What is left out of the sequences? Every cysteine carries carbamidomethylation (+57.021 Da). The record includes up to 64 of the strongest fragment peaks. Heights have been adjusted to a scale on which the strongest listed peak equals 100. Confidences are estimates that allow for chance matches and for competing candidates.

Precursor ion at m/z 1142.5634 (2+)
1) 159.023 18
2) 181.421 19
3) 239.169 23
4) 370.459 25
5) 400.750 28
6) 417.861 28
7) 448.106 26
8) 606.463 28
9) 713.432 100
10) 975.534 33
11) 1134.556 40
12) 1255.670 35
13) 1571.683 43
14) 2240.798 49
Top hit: REHINLGCDVDFDIAGPSIR (prob. 60%)
Measured neutral mass: 2283.112 Da
What each peak is: 713.432 y7, 975.534 y9, 1571.683 b13

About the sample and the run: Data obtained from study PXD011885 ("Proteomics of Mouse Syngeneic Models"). The material is from Mus musculus. The sample: strain: 4T1; tumor type: breast cancer; extract: membrane-enriched fraction. The sample was digested using trypsin. Spectra were acquired by HCD fragmentation; the instrument was Q Exactive.